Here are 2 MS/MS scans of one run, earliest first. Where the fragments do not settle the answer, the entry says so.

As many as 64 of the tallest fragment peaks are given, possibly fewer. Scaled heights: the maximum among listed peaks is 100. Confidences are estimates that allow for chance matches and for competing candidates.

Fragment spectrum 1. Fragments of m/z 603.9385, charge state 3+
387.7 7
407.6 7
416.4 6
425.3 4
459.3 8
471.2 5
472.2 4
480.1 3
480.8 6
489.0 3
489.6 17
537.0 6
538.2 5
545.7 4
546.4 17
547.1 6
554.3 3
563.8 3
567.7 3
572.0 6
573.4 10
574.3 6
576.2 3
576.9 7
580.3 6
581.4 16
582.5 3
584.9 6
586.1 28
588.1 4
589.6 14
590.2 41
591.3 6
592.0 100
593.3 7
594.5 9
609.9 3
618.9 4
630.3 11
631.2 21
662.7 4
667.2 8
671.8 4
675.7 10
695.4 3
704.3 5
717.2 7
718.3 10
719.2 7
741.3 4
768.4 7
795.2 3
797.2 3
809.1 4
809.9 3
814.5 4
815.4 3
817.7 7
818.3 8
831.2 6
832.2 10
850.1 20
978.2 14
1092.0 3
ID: KAEM[Oxidation]QDMQNSGNGQVR via the M+1 peak
How sure: possible
Close rivals: KAEM[Oxidation]QDMQNSGN[Deamidated]GQVR [unlikely]; KAEM[Oxidation]QDMQNSGNGQ[Deamidated]VR [unlikely]
Fragment ions (best match): y4 (459.3), y5 (573.4), y6 (630.3), y7 (717.2), y8 (831.2), y9 2+ (480.1), y10 2+ (545.7), b7 (850.1), b8 (978.2), b8 2+ (489.6), b10 2+ (590.2), b12 2+ (675.7), b15 2+ (818.3), b5-H2O (586.1)

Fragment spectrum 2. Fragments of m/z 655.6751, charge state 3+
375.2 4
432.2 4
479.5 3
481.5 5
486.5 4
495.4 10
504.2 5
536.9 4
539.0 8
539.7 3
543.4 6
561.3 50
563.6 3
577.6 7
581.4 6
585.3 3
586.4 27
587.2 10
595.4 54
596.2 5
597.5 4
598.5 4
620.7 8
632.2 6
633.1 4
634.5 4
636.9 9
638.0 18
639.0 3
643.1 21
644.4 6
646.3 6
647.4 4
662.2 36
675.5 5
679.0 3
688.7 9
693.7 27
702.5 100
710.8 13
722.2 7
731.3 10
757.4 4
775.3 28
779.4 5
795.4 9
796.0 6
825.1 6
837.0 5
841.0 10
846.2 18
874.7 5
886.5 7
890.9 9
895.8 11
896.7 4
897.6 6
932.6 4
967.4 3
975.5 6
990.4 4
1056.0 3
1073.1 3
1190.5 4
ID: TN[Deamidated]NM[Oxidation]KDGIVSLITGETVR
How sure: likely
Close rivals: TNN[Deamidated]M[Oxidation]KDGIVSLITGETVR [unlikely]
Fragment ions (best match): y3 (375.2), y4 (504.2), y5 (561.3), y6 (662.2), y7 (775.3), y9 (975.5), b9 (990.4), b9 2+ (495.4), b10 2+ (539.0), b11 (1190.5), b11 2+ (595.4), b13 2+ (702.5), b14 2+ (731.3), b16 2+ (846.2), b17 2+ (895.8), y7-H2O (757.4), b12-H2O 2+ (643.1), b13-H2O 2+ (693.7)

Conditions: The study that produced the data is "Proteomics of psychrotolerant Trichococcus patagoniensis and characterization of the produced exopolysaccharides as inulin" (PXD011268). Taxon: Trichococcus patagoniensis. Sample conditions: strain: DSM 18806T; material: cells; treatment: growth at 0 °C; extract: French press lysate, in-gel tryptic digest; fraction: gel slice b. Proteins were proteolysed with trypsin. MS2 spectra: CID, acquired on LTQ Orbitrap. Fragments were measured at unit resolution, so match them within 0.5 m/z.